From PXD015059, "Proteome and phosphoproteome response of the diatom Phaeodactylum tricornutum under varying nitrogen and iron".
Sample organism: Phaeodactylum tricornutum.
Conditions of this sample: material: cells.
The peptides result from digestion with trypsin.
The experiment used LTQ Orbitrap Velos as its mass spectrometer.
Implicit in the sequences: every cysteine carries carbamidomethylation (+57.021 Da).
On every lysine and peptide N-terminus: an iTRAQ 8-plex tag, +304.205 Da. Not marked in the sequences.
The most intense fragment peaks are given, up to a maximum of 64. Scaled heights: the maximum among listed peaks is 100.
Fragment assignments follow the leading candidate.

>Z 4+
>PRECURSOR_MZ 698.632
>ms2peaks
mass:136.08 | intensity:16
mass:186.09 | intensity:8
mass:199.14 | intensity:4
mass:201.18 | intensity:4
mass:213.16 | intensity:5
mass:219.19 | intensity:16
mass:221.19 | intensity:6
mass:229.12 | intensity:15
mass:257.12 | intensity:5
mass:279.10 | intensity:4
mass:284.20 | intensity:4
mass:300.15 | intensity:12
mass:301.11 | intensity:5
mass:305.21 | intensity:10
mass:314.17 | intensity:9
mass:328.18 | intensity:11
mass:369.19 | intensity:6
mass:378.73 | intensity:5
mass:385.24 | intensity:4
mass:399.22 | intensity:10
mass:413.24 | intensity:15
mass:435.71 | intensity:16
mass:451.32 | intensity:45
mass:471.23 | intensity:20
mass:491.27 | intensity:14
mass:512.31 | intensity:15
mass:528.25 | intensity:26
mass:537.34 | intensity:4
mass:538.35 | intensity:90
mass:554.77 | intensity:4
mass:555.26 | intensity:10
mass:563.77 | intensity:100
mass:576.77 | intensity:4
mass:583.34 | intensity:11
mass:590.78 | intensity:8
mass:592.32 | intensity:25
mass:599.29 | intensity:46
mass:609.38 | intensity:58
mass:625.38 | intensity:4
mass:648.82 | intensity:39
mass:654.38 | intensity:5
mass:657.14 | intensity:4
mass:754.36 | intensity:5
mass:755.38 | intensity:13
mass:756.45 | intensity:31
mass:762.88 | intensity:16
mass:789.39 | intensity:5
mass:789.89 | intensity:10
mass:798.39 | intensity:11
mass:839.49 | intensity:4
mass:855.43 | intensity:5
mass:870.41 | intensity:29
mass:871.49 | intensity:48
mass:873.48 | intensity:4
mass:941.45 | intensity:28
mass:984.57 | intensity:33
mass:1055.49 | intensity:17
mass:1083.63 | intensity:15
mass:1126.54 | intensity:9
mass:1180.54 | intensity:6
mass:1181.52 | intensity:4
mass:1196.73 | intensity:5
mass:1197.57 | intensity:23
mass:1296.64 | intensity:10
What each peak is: 451.32 (y1) | 538.35 (y2) | 609.38 (y3) | 756.45 (y4) | 378.73 (y4(2+)) | 871.49 (y5) | 984.57 (y6) | 1083.63 (y7) | 491.27 (b2) | 592.32 (b3) | 755.38 (b4) | 870.41 (b5) | 941.45 (b6) | 1055.49 (b7) | 1126.54 (b8) | 1197.57 (b9) | 1296.64 (b10) | 625.38 (y9-H2O(2+)) | 1180.54 (b9-NH3) | 186.09 (int AN) | 199.14 (int VV) | 213.16 (int LV) | 229.12 (int VE) | 257.12 (int ANA) | 279.10 (int YD) | 284.20 (int ALV) | 300.15 (int VEA) | 301.11 (int DAN) | 314.17 (int EAL) | 328.18 (int VVE) | 399.22 (int AVVE) | 413.24 (int VEAL) | 136.08 (immonium Y) | 305.21 (intact tag)
Possible peptides:
1. GETYDANAAVVEALVLDFASK (99%)
PTMs: only the fixed ones
Calculated mass: 2790.4901 Da
Backbone bonds with an ion: 16 of 20
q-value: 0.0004
Protein: Vacuolar protein sorting-associated protein 52 homolog (PHATRDRAFT_14850, B7G6J5)
Location: 557-577
Neutral mass: 2790.499 Da
Residues whose order the peaks leave open: G1-E2, V11-L14